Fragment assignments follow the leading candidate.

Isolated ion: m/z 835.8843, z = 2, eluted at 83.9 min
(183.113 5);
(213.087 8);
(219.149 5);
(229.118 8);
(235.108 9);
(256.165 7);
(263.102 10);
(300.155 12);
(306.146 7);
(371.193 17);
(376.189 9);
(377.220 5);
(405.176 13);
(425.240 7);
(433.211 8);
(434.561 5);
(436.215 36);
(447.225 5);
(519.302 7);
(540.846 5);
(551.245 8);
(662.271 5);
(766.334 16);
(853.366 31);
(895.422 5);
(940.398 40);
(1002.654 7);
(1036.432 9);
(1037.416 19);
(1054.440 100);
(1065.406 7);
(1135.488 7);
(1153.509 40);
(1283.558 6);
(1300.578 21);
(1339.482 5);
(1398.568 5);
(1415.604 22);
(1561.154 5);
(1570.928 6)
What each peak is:
1054.440  y_10
940.398  y_9
1153.509  y_11
436.215  y_4
853.366  y_8
1415.604  y_13
1300.578  y_12
1037.416  y_10-NH3
371.193  b_4
766.334  y_7
300.155  ALD internal
263.102  DF internal
376.189  LDF internal
235.108  DF-CO internal
1036.432  y_10-H2O
229.118  LD internal
551.245  y_5
256.165  b_3
1283.558  y_12-NH3
662.271  y_6-NH3
447.225  ALDF internal
1398.568  y_13-NH3
Best match: AALDFVNSSSQDSSSR - 0.99
Mods: none
Molecular formula: C67H107N21O29
Error: -0.2 ppm
Intensity explained: 79%
Bond coverage: 9 of 15
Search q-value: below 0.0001
Precursor neutral mass: 1669.754 Da
Order not shown by the fragments: A1-L3, S10-Q11, S13-R16

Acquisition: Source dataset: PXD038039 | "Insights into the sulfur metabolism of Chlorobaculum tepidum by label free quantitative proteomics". The biological material was derived from Chlorobaculum tepidum TLS. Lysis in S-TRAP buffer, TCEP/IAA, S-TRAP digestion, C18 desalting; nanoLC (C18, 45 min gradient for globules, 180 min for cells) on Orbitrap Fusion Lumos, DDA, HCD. Proteins were proteolysed with trypsin. Fragmented using HCD.